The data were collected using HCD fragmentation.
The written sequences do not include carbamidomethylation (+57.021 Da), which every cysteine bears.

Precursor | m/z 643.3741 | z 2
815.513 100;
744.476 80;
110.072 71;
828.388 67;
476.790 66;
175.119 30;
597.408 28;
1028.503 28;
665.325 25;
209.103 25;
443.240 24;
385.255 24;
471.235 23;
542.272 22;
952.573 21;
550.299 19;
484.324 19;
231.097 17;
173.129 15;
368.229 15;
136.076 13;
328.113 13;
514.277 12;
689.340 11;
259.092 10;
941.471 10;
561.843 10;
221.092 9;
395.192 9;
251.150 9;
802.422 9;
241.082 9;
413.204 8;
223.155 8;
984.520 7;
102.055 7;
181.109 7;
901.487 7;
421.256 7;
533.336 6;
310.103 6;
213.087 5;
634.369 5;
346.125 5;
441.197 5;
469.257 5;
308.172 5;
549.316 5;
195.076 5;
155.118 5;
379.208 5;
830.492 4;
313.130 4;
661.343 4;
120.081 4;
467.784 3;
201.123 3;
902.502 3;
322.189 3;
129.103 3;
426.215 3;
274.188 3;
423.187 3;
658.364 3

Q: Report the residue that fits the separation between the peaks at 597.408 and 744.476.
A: The gap is 147.068, which matches phenylalanine (F), residue mass 147.068.

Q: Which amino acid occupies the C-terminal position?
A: Arginine, written R.

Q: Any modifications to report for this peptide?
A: No modification to report.

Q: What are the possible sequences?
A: YGLHAFIVPIR 0.99

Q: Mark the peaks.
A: 110.072 Imm-H | 120.081 Imm-F | 136.076 Imm-Y | 175.119 y1 | 181.109 int HA-CO | 209.103 int HA | 221.092 b2 | 223.155 int LH-CO | 251.150 int LH | 308.172 int GLH | 322.189 int LHA | 368.229 y3-NH3 | 379.208 int GLHA | 385.255 y3 | 443.240 a4 | 469.257 int LHAF | 471.235 b4 | 476.790 y8²⁺ | 484.324 y4 | 514.277 a5 | 533.336 y9²⁺ | 542.272 b5 | 561.843 y10²⁺ | 597.408 y5 | 634.369 prec-H2O²⁺ | 661.343 a6 | 689.340 b6 | 744.476 y6 | 802.422 b7 | 815.513 y7 | 901.487 b8 | 952.573 y8
Further peaks fit a co-eluting peptide: EESIYDEFVR (2+, m/z 643.80): 259.092 b2 | 274.188 y2 | 346.125 b3 | 421.256 y3 | 550.299 y4 | 665.325 y5 | 828.388 y6 | 941.471 y7 | 1028.503 y8